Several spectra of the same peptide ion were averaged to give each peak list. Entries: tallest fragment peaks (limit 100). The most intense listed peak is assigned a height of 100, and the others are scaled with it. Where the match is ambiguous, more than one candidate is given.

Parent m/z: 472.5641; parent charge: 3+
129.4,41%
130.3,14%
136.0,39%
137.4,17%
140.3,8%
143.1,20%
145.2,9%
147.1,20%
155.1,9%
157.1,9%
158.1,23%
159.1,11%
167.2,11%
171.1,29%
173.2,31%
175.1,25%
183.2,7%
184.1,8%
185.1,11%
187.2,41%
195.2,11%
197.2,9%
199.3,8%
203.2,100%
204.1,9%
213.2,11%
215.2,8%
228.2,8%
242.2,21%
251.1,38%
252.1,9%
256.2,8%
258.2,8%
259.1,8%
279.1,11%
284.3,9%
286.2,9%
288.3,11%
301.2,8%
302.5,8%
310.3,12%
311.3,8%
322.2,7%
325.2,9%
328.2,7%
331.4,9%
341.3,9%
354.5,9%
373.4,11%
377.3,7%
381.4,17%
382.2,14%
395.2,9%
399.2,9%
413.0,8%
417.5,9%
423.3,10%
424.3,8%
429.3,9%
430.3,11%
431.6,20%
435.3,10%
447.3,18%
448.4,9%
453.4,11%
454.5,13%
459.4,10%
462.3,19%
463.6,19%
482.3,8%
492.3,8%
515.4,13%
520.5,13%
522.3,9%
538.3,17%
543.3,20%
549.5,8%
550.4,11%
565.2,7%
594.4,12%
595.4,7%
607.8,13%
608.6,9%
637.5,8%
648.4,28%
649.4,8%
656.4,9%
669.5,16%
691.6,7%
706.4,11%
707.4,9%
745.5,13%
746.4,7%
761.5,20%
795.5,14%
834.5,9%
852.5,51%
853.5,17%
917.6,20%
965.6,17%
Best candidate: FMATLGSNFHYK
Conf.: secure
Lower-ranked matches: none
Modifications: none; Cleavages seen: 7 of 11
Annotated peaks: {"136.0": "immonium Y", "147.1": "y1", "251.1": "a2", "310.3": "y2", "322.2": "a3", "447.3": "y3", "594.4": "y4", "795.5": "y6", "852.5": "y7", "853.5": "y7 iso1", "965.6": "y8"}

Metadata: Sample origin: Zea mays. Fragment ions were generated by HCD. Fragments were measured at unit resolution, so match them within 0.5 m/z.